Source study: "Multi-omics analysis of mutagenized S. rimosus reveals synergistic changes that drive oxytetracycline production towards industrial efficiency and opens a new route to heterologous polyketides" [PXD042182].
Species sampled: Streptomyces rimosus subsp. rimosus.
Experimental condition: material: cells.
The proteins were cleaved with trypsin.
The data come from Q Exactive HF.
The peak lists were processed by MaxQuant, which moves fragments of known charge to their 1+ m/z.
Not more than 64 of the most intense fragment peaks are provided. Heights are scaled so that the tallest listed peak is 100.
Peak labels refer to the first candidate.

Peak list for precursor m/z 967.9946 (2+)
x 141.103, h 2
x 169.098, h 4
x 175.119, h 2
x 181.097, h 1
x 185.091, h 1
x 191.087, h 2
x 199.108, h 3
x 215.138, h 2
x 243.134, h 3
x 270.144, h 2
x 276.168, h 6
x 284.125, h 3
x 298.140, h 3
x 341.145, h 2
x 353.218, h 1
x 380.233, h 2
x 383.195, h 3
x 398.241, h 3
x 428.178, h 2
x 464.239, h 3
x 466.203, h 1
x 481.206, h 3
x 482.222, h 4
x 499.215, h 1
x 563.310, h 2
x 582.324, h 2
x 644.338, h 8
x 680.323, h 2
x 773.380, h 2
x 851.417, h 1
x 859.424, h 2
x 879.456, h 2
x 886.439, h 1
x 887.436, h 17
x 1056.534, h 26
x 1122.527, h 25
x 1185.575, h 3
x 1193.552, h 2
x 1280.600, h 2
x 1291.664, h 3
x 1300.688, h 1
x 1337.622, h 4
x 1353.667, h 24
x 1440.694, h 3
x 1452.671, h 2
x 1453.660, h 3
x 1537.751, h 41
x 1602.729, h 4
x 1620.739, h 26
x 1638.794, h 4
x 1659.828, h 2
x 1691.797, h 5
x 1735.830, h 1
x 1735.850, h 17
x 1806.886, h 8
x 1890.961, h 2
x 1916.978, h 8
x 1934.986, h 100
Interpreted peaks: {"precursor": 1934.99, "y15": 1537.75, "y10": 1056.53, "y13": 1353.67, "y17": 1735.85, "y18": 1806.89, "y6": 644.34, "y2": 276.17, "internal-PSPAE": 482.22, "y16": 1638.79, "b4": 398.24, "y14": 1440.69, "b13": 1291.66, "internal-PAE": 298.14, "y11": 1185.58, "internal-PTPS": 383.20, "b9": 879.46, "b6": 582.32, "b4-H2O": 380.23, "y1": 175.12, "y7": 773.38, "internal-APT": 270.14, "y17-H2O^2": 859.42, "b17": 1659.83}
Sequence: KAPTPSPAEPSVEPAAETR (confidence 99%)
PTMs: none | Calculated mass: 1933.9745 Da | Precursor mass error: +0.1 ppm | Share of listed intensity explained: 66% | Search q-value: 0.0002 | Source protein: NADH-quinone oxidoreductase subunit L (nuoL1, A0ABY3Z4C2) | Position in protein: 448-466 | Precursor neutral mass: 1933.975 Da | Order taken from the database: P7-A8, P10-V12, P14-E17